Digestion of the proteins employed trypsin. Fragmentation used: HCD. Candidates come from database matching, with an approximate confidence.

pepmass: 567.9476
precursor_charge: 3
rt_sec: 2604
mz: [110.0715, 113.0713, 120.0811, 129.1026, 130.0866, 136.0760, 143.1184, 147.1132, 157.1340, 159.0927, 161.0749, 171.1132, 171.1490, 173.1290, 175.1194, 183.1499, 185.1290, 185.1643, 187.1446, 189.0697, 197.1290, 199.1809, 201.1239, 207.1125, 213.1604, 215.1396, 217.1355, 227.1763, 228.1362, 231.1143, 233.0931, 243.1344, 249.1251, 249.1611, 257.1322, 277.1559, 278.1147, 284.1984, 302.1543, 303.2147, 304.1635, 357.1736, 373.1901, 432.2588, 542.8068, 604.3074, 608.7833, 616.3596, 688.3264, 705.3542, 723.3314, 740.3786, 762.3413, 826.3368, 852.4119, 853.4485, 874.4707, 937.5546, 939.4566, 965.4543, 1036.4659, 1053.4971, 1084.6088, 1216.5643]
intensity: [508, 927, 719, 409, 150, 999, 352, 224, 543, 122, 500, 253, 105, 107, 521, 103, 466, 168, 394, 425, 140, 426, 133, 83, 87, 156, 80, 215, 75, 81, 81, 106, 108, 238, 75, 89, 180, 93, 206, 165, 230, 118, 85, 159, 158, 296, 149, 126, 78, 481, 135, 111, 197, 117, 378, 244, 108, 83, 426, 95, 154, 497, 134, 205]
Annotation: 175.1194 y1 +R | 303.2147 y2 +K | 432.2588 y3 +E | 604.3074 y5 +GD | 705.3542 y6 +T | 939.4566 y8 +SF | 1053.4971 y9 +N | 1216.5643 y10 +Y | 608.7833 y10(2+) | 189.0697 b2 +GM | 302.1543 b3 +L | 373.1901 b4 +A | 688.3264 y6-NH3 | 1036.4659 y9-NH3 | 161.0749 a2 | 157.1340 internal-LA-CO | 185.1290 internal-LA | 231.1143 internal-FT-H2O | 249.1251 internal-FT | 249.1611 internal-LY-CO | 277.1559 internal-LY | 278.1147 internal-YN | 120.0811 immonium F | 136.0760 immonium Y
Call: GMLALYNSFTGDEKR
Certainty: 99%
Modified residues: none
Theoretical neutral mass: 1700.8192 Da
Mass error: +1.0 ppm
Bond coverage: 11 of 14
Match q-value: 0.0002
Neutral mass: 1700.821 Da